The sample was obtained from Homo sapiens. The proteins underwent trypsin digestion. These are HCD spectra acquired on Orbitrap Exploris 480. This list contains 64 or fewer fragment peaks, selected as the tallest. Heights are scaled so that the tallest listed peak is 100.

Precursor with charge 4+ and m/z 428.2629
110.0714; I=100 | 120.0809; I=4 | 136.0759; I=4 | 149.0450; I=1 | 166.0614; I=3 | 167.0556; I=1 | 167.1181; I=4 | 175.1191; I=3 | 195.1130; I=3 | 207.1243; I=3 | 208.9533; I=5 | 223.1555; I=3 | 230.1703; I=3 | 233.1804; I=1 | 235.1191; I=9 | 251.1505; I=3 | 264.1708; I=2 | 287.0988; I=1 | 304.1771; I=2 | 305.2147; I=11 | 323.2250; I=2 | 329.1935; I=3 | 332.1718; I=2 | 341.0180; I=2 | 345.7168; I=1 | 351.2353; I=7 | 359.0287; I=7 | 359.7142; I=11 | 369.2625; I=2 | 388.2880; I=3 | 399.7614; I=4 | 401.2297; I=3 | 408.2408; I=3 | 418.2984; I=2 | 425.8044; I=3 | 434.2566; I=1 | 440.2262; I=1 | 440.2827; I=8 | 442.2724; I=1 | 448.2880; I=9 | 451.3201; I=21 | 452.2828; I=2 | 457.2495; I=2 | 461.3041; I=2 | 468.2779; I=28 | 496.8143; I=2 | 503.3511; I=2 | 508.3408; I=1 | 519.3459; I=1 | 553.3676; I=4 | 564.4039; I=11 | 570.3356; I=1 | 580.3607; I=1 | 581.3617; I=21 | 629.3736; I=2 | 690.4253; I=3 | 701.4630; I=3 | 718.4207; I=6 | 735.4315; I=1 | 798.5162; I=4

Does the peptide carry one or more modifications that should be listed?
Yep: a TMTpro tag on the N-terminus and a TMTpro tag on K9.

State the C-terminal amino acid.
It is lysine (K).

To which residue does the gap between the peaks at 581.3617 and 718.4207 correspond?
That is a gap of 137.0590, so it matches histidine (H) (residue mass 137.0589).

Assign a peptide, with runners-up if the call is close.
[TMTpro]-YLHPPPHLK[TMTpro]
Probability: 99%

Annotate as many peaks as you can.
y1	451.3201
y2	564.4039
y3	701.4630
y3++	351.2353
y4	798.5162
y4++	399.7614
y5++	448.2880
y6++	496.8143
b1	468.2779
b2	581.3617
b3	718.4207
b3++	359.7142
b4++	408.2408
a1	440.2827
a2	553.3676
a3	690.4253
internal-PP-CO	167.1181
internal-PP	195.1130
internal-HP-CO	207.1243
internal-LH-CO	223.1555
internal-HP	235.1191
internal-LH	251.1505
internal-HPP	332.1718
imm H	110.0714
imm Y	136.0759
whole tag	305.2147

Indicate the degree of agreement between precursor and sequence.
Computed m/z 428.2641, giving -2.9 ppm error.

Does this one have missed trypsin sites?
No missed sites.

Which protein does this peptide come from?
Muscleblind-like protein 1 (MBNL1, Q9NR56), residues 68 to 76 (shared; other genes: 1).